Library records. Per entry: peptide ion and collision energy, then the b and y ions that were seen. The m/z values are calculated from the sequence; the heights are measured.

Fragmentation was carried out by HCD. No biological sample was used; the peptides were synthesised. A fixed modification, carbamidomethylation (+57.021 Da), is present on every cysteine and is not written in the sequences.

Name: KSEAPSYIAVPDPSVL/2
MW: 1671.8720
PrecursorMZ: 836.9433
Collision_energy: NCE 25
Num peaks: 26
231.17 5 y2
318.20 1 y3
345.18 1 b3
415.26 27 y4
416.21 4 b4
474.25 2 b9++
513.27 1 b5
523.78 2 b10++
530.28 2 y5
600.30 1 b6
627.33 73 y6
629.82 1 b12++
678.35 3 b13++
721.86 5 b14++
726.40 8 y7
763.36 6 b7
771.40 6 b15++
797.44 4 y8
876.45 13 b8
910.52 2 y9
947.48 13 b9
1046.55 100 b10
1143.60 2 b11
1257.67 2 y12
1258.63 14 b12
1442.72 2 b14

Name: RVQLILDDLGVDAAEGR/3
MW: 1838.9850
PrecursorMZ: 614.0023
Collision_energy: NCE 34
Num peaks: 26
175.12 14 y1
232.14 20 y2
249.16 2 b4++
305.71 5 b5++
361.18 10 y3
362.25 3 b6++
384.24 8 b3
432.22 23 y4
477.27 3 b8++
497.32 25 b4
503.26 49 y5
562.33 3 b10++
610.40 52 b5
618.28 100 y6
717.35 19 y7
723.49 13 b6
774.37 81 y8
838.51 15 b7
842.45 5 y16++
887.46 7 y9
953.54 100 b8
1002.49 5 y10
1066.63 7 b9
1117.51 6 y11
1123.65 39 b10
1230.60 2 y12

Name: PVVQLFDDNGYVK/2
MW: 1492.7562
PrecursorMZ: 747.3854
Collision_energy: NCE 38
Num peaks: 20
147.11 13 y1
197.13 100 b2
246.18 13 y2
296.20 24 b3
409.24 5 y3
424.26 16 b4
466.27 12 y4
479.22 1 y8++
537.34 5 b5
580.31 14 y5
695.34 10 y6
799.43 1 b7
810.36 8 y7
914.46 2 b8
957.43 14 y8
1070.52 10 y9
1085.53 1 b10
1198.57 3 y10
1297.64 6 y11
1396.71 1 y12

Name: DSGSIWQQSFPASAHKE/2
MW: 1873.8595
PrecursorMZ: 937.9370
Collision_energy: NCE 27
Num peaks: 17
148.06 17 y1
276.16 24 y2
347.12 36 b4
413.21 36 y3
460.20 15 b5
571.28 12 y5
646.28 15 b6
708.34 31 y12++
739.37 100 y7
774.34 24 b7
880.42 27 y16++
886.44 34 y8
902.40 22 b8
973.47 63 y9
1101.53 34 y10
1229.59 22 y11
1415.67 18 y12

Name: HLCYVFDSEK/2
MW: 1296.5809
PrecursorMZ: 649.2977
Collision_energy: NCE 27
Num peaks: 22
147.11 19 y1
251.15 100 b2
276.16 6 y2
337.16 1 b5++
363.19 33 y3
410.69 1 b6++
411.18 8 b3
478.21 11 y4
511.72 1 b8++
524.23 1 y8++
574.24 8 b4
580.77 2 y9++
625.28 19 y5
673.31 19 b5
724.35 10 y6
820.38 7 b6
887.41 21 y7
935.41 19 b7
1022.44 6 b8
1047.45 92 y8
1151.48 10 b9
1160.53 33 y9